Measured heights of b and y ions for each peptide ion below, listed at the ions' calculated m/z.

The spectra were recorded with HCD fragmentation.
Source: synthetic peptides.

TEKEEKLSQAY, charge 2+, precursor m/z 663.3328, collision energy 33
182.081[970] y1
231.098[900] b2
253.118[780] y2
359.193[130] b3
381.177[140] y3
488.235[490] b4
537.277[260] b9^2+
548.288[1000] y9^2+
572.796[300] b10^2+
612.809[200] y10^2+
617.278[320] b5
709.388[370] y6
745.373[320] b6
838.430[400] y7
858.457[330] b7
945.489[190] b8
967.473[850] y8
1073.547[200] b9
1095.568[660] y9

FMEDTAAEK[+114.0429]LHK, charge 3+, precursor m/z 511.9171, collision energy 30
147.113[150] y1
279.116[160] b2
284.172[210] y2
320.200[10] y4^2+
384.722[20] y5^2+
397.256[130] y3
408.159[20] b3
420.240[120] y6^2+
455.759[140] y7^2+
506.283[490] y8^2+
563.796[420] y9^2+
624.233[20] b5
628.318[1000] y10^2+
639.394[210] y4
693.838[760] y11^2+
768.436[320] y5
839.473[490] y6
910.510[270] y7
1011.558[120] y8
1126.585[120] y9
1255.628[20] y10

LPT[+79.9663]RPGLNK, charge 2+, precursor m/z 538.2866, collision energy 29
147.113[560] y1
211.144[470] b2
261.156[410] y2
342.711[190] y6^2+
374.240[40] y3
392.158[200] b3
465.234[110] b8^2+
481.745[1000] y8^2+
528.314[830] y5
548.259[290] b4
684.415[460] y6
702.333[70] b6
815.418[180] b7
929.460[230] b8
962.482[110] y8

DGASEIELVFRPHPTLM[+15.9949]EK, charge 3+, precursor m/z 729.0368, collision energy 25
147.113[130] y1
173.056[450] b2
244.093[420] b3
331.125[130] b4
367.691[40] y6^2+
460.167[160] b5
562.798[120] y9^2+
573.251[70] b6
636.332[310] y10^2+
685.866[400] y11^2+
726.367[140] b13^2+
734.375[130] y6
742.408[450] y12^2+
806.929[990] y13^2+
863.471[820] y14^2+
871.434[50] y7
927.993[600] y15^2+
968.487[90] y8
971.509[1000] y16^2+

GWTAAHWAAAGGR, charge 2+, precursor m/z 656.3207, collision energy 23
175.119[40] y1
244.108[240] b2
289.162[120] y3
345.156[150] b3
360.199[120] y4
413.209[300] y8^2+
416.193[140] b4
431.236[190] y5
448.728[120] y9^2+
484.246[390] y10^2+
487.230[220] b5
502.273[480] y6
534.770[870] y11^2+
569.265[120] b12^2+
624.289[380] b6
627.810[50] y12^2+
688.353[800] y7
810.368[310] b7
825.411[1000] y8
881.405[150] b8
896.449[410] y9
952.442[130] b9
967.486[290] y10
1023.480[90] b10
1068.533[160] y11
1137.522[30] b12

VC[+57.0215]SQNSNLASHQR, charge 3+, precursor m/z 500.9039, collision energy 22
260.106[210] b2
299.656[10] y5^2+
347.138[20] b3
356.198[10] y6^2+
456.736[20] y8^2+
513.757[50] y9^2+
527.268[60] y4
577.787[60] y10^2+
598.306[60] y5
621.303[1000] y11^2+
701.318[330] y12^2+
711.390[20] y6
790.315[30] b7

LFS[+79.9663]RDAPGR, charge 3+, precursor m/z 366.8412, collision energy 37
165.100[100] y3^2+
175.119[690] y1
232.140[190] y2
261.160[20] b2
329.193[760] y3
336.183[160] y6^2+
350.147[20] b5^2+
400.230[1000] y4
515.257[410] y5

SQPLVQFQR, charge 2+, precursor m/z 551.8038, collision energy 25
216.098[360] b2
426.235[20] b4
444.259[1000] y7^2+
450.246[30] y3
578.305[80] y4
677.373[100] y5
790.457[30] y6
887.510[710] y7

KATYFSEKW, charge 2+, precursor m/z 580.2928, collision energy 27
200.139[293] b2
205.097[830] y1
301.187[122] b3
333.192[512] y2
462.235[49] y3
464.250[146] b4
478.248[122] b8^2+
549.267[293] y4
611.319[268] b5
696.335[293] y5
698.351[171] b6
827.393[1000] b7
859.398[195] y6
955.488[903] b8
960.446[634] y7
1031.483[585] y8

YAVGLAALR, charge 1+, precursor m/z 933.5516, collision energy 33
175.119[1000] y1
235.108[260] b2
288.203[90] y2
334.176[140] b3
359.240[130] y3
391.198[320] b4
430.277[110] y4
504.282[180] b5
543.361[70] y5
575.319[330] b6
600.383[110] y6
646.356[270] b7
699.451[50] y7
759.440[90] b8
770.488[50] y8

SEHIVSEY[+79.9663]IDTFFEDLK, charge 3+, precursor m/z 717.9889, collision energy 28
147.113[370] y1
217.082[120] b2
260.197[420] y2
354.141[120] b3
467.225[160] b4
513.202[210] b8^2+
566.293[520] b5
651.335[710] y5
782.368[130] b7
798.403[490] y6
899.451[460] y7
1014.478[810] y8
1025.398[1000] b8
1138.482[170] b9

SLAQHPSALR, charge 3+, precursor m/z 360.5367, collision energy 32
175.119[120] y1
201.123[70] b2
272.160[80] b3
288.203[10] y2
340.696[140] y6^2+
359.240[30] y3
361.185[10] b7^2+
440.243[30] y8^2+
446.272[120] y4
543.325[1000] y5
680.384[190] y6

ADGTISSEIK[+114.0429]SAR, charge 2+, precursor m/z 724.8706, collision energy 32
175.119[60] y1
187.071[50] b2
244.093[60] b3
333.188[100] y3
345.140[120] b4
458.225[20] b5
496.262[20] y8^2+
552.804[20] y9^2+
575.326[130] y4
688.410[140] y5
817.453[140] y6
904.485[390] y7
991.517[1000] y8
1104.601[300] y9
1205.648[20] y10
1262.670[40] y11

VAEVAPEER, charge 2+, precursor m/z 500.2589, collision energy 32
171.113[700] b2
175.119[120] y1
265.632[320] y4^2+
300.155[570] b3
301.151[120] y5^2+
304.162[210] y2
399.224[50] b4
433.204[30] y3
530.257[980] y4
601.294[1000] y5
700.362[720] y6
829.405[800] y7
900.442[380] y8